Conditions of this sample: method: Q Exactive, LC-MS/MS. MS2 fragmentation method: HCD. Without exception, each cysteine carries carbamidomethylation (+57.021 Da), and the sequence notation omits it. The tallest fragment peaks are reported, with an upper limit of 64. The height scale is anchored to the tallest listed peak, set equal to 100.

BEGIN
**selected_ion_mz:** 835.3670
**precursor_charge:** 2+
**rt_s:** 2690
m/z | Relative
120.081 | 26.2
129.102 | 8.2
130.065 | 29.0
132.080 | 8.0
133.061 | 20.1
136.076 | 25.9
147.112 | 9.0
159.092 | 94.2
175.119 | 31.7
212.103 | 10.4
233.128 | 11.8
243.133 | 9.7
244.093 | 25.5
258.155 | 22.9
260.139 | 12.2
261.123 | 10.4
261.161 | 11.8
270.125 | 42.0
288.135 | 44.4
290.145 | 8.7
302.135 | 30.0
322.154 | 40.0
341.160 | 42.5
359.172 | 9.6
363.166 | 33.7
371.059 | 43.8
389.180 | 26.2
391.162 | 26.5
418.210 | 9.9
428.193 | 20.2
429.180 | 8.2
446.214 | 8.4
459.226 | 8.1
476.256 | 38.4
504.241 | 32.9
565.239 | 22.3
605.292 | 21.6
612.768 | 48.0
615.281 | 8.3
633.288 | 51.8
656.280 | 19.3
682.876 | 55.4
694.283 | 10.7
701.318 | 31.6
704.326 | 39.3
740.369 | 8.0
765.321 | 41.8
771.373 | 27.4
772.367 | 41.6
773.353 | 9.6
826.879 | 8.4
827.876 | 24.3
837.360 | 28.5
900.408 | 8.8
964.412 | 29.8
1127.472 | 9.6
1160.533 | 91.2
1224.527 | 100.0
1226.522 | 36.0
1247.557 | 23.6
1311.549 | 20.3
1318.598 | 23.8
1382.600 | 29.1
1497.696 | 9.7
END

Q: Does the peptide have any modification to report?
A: Modified: yes (oxidation on M13).

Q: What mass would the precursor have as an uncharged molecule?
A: From (m/z − 1.00728) × 2 we get 1668.719 Da.

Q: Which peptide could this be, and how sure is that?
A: WTASPYQAAEQDM(ox)R - very strong, 99%

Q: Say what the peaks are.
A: 136.08 is immonium Y, 159.09 is immonium W, 175.12 is y1, 233.13 is int PY-CO, 244.09 is int QD, 258.16 is y2-CH4SO, 260.14 is a2, 261.12 is int PY, 270.13 is b2-H2O, 288.14 is b2, 322.15 is y2, 341.16 is b3-H2O, 359.17 is b3, 363.17 is int YQA, 389.18 is int PYQ, 428.19 is b4-H2O, 565.24 is y4, 612.77 is y10 2+, 656.28 is y11 2+, 694.28 is y5, 701.32 is y6-CH4SO, 765.32 is y6, 964.41 is y8, 1127.47 is y9, 1160.53 is y10-CH4SO, 1224.53 is y10, 1247.56 is y11-CH4SO, 1311.55 is y11, 1318.60 is y12-CH4SO, 1382.60 is y12

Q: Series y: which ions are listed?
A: y1, y2, y4, y5, y6, y8, y9, y10, y11 and y12.

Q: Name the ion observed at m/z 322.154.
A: The ion y2 gives the peak at m/z 322.154; it corresponds to the last 2 residues (MR), charge 1+.

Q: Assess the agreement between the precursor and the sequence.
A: Error -0.5 ppm vs. calculated m/z 835.3674.